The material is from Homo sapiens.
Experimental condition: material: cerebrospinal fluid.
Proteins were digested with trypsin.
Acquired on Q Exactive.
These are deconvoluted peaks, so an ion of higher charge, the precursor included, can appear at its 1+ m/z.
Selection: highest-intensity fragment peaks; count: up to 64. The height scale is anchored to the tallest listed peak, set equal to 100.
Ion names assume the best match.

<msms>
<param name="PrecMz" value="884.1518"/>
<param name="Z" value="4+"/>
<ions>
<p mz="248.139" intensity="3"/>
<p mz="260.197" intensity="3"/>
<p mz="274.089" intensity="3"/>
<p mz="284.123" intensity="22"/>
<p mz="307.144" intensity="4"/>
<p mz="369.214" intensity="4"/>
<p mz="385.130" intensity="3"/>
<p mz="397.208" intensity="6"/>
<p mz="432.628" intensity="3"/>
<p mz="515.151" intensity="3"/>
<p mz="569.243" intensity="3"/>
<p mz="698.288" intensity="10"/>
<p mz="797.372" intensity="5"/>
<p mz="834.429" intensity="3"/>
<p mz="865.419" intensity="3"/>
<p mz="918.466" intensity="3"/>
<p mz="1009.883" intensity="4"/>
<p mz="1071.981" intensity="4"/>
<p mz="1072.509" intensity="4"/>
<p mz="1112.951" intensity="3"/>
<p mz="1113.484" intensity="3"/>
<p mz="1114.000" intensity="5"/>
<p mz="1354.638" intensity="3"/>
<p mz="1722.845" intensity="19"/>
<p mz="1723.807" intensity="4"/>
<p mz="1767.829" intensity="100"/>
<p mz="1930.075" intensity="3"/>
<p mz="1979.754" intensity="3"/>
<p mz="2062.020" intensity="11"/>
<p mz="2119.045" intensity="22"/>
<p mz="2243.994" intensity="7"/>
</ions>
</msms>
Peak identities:
- y2 +C(cam)K, 307.14
- y7, 865.42
- y11, 1354.64
- y15, 1722.85
- y16(2+) +L, 918.47
- y19 +PAD, 2119.05
- y30(2+), 1723.81
- b3 +SHC(cam), 385.13
- b5 +IA, 569.24
- b6 +E, 698.29
- b7 +V, 797.37
- PAD internal, 284.12
- PSLA internal, 369.21
- PADL internal, 397.21
Rank 1: SHC(cam)IAEVENDEMPADLPSLAAD(cam)FVESKDVC(cam)K
Reliability: 25%
Competing matches: SHC(cam)IAEVENDEMPADLPSLAADFVESK(cam)DVC(cam)K (confidence 5%)
Measured neutral mass: 3532.578 Da